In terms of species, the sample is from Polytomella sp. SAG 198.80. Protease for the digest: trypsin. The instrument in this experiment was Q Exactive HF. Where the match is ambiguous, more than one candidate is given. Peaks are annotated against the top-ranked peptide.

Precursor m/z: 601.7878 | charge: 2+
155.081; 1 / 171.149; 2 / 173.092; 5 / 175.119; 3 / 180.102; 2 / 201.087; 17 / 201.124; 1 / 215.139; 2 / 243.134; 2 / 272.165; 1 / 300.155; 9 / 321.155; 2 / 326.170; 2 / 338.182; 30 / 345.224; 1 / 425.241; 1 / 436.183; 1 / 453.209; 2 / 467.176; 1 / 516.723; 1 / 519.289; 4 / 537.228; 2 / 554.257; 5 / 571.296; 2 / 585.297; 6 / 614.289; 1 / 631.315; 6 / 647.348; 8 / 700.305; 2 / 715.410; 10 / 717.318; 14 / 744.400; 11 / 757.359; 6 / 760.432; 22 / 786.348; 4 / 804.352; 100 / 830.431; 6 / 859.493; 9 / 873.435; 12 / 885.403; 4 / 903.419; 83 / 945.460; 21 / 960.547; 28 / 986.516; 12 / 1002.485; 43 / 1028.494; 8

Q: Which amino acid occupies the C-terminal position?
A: R = arginine.

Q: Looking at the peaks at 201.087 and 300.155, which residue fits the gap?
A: A gap of 99.068 fits valine (V), residue mass 99.068.

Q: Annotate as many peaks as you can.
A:
175.12 → y1 +R
338.18 → y2 +Y
453.21 → y3 +D
554.26 → y4 +T
717.32 → y5 +Y
804.35 → y6 +S
903.42 → y7 +V
1002.49 → y8 +V
201.09 → b2 +AE
300.16 → b3 +V
321.16 → y2-NH3
436.18 → y3-NH3
537.23 → y4-NH3
786.35 → y6-H2O
885.40 → y7-H2O
631.32 → b6-H2O
173.09 → a2
467.18 → internal SYTD

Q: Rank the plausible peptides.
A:
* AEVVSYTDYR - secure, 99%

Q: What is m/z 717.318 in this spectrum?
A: Identity of m/z 717.318: y5 - the last 5 residues (YTDYR), charge 1+.